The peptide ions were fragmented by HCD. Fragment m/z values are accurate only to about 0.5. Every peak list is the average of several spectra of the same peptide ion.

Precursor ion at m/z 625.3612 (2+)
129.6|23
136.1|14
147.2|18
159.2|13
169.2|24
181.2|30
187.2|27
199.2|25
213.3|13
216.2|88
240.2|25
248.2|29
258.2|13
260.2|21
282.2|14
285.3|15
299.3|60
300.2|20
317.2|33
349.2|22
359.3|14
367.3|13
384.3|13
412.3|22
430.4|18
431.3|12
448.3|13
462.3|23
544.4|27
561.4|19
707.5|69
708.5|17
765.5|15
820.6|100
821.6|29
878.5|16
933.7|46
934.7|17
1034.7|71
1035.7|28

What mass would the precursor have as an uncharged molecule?
The m/z less the proton mass (1.00728), all multiplied by 2, is 1248.708 Da.

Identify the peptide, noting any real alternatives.
SQTIIYNAVLK
Probability: 99%

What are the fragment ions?
136.1 (imm(Y)), 147.2 (y1), 199.2 (b2-NH3), 216.2 (b2), 260.2 (y2), 299.3 (b3-H2O), 317.2 (b3), 359.3 (y3), 412.3 (b4-H2O or y4-H2O), 430.4 (y4 or b4), 544.4 (y5), 707.5 (y6), 708.5 (y6 M+1), 820.6 (y7), 821.6 (y7 M+1), 933.7 (y8), 934.7 (y8 M+1), 1034.7 (y9), 1035.7 (y9 M+1)

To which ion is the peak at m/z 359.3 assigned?
The peak at m/z 359.3 comes from y3, that is, the last 3 residues (VLK), charge 1+.

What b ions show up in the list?
b2 and b3.